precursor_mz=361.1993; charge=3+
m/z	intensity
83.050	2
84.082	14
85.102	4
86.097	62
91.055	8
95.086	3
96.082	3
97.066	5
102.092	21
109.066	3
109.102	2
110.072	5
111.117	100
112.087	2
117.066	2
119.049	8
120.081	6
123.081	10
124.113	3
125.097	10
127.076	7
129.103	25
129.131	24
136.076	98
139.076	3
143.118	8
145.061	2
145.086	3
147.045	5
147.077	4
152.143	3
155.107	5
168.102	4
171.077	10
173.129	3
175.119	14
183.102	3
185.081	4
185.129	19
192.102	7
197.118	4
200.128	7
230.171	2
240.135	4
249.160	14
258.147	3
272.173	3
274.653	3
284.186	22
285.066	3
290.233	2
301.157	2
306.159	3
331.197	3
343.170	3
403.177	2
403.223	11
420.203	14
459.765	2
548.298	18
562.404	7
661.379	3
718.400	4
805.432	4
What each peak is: y1 = 175.119; y2 = 306.159; y3 = 420.203; y4 = 548.298; y4²⁺ = 274.653; y5 = 661.379; y5²⁺ = 331.197; y6 = 718.400; y7 = 805.432; y7²⁺ = 403.223; y8²⁺ = 459.765; y3-NH3 = 403.177; a2 = 249.160; internal LSG-H2O = 240.135; internal LSG = 258.147; imm K-NH3 = 84.082; imm L/I = 86.097; imm R-NH3 = 112.087; imm Y = 136.076
Putative peptide: YLSGIKNMR
Match confidence: confident, 99%
Lower-ranked matches: -
Modifications: none | Mass error: +1.0 ppm | Intensity explained: 42% | Backbone bonds with an ion: 8 of 8 | Protein match: Small ribosomal subunit protein uS2 (rpsB, A0A0K2GB56) | Observed mass: 1080.576 Da | Residues whose order the peaks leave open: none

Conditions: The origin of the sample is Nitrospira moscoviensis. Experimental condition: strain: M-1; genome: NZ_CP011801.1; material: cells; medium: NOB mineral salts medium with nitrite; setting: membrane bioreactor, steady state; extract: membrane protein fraction (DDM solubilised). The digestion used trypsin. Acquisition instrument: Q Exactive.